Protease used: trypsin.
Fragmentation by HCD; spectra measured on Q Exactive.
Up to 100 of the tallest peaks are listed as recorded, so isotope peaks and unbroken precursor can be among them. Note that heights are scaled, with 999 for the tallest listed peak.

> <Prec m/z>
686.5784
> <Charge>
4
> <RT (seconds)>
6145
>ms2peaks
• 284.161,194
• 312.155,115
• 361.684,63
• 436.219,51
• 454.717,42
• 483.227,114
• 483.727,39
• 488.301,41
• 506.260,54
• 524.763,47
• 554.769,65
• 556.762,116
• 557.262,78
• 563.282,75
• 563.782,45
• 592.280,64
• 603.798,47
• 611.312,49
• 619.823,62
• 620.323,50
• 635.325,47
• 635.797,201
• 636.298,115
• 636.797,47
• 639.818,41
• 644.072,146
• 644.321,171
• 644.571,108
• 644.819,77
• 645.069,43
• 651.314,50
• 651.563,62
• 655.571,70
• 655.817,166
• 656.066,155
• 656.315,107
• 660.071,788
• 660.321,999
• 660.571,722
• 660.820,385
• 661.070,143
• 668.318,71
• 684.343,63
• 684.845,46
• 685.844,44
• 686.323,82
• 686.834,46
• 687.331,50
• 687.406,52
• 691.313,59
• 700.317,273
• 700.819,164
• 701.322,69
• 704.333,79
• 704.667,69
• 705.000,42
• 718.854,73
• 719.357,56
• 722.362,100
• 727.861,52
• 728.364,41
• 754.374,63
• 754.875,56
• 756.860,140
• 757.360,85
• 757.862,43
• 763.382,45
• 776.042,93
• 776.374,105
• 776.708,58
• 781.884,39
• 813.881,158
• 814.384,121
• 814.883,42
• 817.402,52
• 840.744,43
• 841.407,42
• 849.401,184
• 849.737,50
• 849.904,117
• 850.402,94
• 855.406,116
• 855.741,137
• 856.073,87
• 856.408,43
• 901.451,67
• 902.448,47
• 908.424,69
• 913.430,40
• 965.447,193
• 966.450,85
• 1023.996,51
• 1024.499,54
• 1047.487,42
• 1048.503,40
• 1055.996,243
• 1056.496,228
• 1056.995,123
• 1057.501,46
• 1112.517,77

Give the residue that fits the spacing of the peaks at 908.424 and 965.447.
The gap is 57.023, which matches glycine (G), residue mass 57.021.

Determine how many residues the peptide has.
Residue count: 25.

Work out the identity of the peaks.
y6^2 361.684
y8^2 454.717
y9^2 483.227
y9^2 M+1 483.727
y10-CH4SO^2 524.763
y10^2 556.762
y10^2 M+1 557.262
y11^2 592.280
y12-CH4SO^2 603.798
y5 635.325
y12^2 635.797
y12^2 M+1 636.298
y12^2 M+2 636.797
y13-CH4SO^2 668.318
y13-H2O^2 691.313
y13^2 700.317
y13^2 M+1 700.819
y13^2 M+2 701.322
y20^3 704.333
y20^3 M+1 704.667
y20^3 M+2 705.000
y6 722.362
y14^2 756.860
y14^2 M+1 757.360
y14^2 M+2 757.862
y22^3 776.042
y22^3 M+1 776.374
y22^3 M+2 776.708
y15-CH4SO^2 781.884
y15^2 813.881
y15^2 M+1 814.384
y15^2 M+2 814.883
y16-CH4SO^2 817.402
y16^2 849.401
y16^2 M+1 849.904
y16^2 M+2 850.402
y9-CH4SO 901.451
y9-CH4SO M+1 902.448
y8 908.424
y17^2 913.430
y9 965.447
y9 M+1 966.450
y20-CH4SO^2 1023.996
y20-CH4SO^2 M+1 1024.499
y20-NH3^2 1047.487
y20^2 1055.996
y20^2 M+1 1056.496
y20^2 M+2 1056.995
y20^2 M+3 1057.501
y10 1112.517

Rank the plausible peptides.
[Acetyl]-M[Oxidation]DLSKPSTQANLESAFGGESM[Oxidation]ANRK
Match probability: 85%

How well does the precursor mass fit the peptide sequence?
From the calculated m/z, 686.5720, an error of +9.3 ppm follows.

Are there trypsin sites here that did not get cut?
The peptide has 1, after R24.

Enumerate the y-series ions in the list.
y5, y6, y8, y9, y10, y11, y12, y13, y14, y15, y16, y17, y20 and y22.

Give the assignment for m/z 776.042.
The annotation at m/z 776.042 is y22^3, which stands for the last 22 residues (SKPSTQANLESAFGGESMANRK), charge 3+.